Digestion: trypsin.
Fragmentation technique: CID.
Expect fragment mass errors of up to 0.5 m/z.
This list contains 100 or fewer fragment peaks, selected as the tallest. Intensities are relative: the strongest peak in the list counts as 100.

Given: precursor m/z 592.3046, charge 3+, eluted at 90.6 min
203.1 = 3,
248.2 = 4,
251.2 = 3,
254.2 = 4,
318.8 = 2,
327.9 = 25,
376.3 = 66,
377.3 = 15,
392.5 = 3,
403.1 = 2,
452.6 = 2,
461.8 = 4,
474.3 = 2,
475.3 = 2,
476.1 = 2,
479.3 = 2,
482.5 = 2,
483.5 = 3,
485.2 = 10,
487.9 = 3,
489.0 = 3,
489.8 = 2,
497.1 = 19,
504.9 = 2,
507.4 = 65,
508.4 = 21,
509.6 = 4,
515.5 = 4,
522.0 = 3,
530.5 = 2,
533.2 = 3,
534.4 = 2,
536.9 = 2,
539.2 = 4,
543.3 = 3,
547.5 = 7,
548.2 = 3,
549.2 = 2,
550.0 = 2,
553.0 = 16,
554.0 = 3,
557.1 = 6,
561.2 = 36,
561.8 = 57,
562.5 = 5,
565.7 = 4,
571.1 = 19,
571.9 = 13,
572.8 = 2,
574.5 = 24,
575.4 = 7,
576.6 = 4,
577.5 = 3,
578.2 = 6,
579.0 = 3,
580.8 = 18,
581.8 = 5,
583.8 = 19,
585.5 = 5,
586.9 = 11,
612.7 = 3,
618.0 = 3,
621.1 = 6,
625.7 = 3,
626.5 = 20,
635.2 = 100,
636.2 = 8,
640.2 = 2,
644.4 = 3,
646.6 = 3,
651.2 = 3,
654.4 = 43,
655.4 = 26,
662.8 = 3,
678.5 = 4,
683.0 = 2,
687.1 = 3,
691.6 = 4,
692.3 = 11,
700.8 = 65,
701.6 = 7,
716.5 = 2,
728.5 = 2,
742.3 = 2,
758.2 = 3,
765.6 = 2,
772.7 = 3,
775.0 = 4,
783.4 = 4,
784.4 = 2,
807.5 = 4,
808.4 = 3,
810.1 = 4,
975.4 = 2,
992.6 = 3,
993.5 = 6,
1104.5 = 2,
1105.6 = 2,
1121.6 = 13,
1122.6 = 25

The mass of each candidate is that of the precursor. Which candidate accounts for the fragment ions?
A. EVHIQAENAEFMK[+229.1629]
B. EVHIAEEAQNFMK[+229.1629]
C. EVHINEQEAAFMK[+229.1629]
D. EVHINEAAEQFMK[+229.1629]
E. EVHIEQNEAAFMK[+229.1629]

A. Series b and y, matched ions: 18 for A, 13 for B, 11 for C, 12 for D and 12 for E.

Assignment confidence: 99%
Fragment assignments:
* 376.3 = y1 +K[+229.1629]
* 507.4 = y2 +M
* 654.4 = y3 +F
* 327.9 = y3^2
* 783.4 = y4 +E
* 485.2 = y6^2 +NA
* 479.3 = b4
* 678.5 = b6 +QA
* 807.5 = b7 +E
* 992.6 = b9 +NA
* 497.1 = b9^2
* 1121.6 = b10 +E
* 561.2 = b10^2
* 635.2 = b11^2 +F
* 700.8 = b12^2 +M
* 377.3 = y1 M+1
* 508.4 = y2 M+1
* 784.4 = y4 M+1
* 808.4 = b7 M+1